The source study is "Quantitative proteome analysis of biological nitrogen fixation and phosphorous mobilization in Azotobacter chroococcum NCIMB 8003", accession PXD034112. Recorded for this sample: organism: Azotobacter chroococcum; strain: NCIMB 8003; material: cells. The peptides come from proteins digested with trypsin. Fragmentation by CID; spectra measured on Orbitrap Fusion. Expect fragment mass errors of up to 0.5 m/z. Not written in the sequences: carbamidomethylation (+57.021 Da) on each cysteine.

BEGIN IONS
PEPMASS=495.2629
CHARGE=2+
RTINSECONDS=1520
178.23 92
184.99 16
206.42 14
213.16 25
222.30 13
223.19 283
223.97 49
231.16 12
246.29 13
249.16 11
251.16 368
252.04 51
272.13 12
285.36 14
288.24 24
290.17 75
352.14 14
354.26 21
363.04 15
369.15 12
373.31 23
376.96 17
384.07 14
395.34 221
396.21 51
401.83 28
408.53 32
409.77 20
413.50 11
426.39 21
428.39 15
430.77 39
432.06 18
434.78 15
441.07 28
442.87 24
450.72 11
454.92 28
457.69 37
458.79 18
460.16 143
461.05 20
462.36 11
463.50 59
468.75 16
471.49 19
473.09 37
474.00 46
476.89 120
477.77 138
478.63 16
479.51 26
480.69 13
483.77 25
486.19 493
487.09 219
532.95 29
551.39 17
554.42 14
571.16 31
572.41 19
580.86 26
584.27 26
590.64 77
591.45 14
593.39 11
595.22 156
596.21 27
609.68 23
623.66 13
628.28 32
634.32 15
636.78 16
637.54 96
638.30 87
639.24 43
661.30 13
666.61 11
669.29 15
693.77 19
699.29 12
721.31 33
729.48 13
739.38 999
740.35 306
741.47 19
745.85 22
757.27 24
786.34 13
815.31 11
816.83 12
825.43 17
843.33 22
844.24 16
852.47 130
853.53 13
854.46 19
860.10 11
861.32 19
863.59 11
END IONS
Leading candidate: HITGADTFK (0.50); else HLTGADTFK (0.50)
These differ only by I and L, which have the same mass.
Peak annotations (best match): a2 223.19, b2 251.16, y3 395.34, y3 M+1 396.21, p-H2O++ 486.19, b6 595.22, b6 M+1 596.21, y6 638.30, y6 M+1 639.24, y7-H2O 721.31, y7 739.38, y7 M+1 740.35, b8 843.33, y8 852.47, y8 M+1 853.53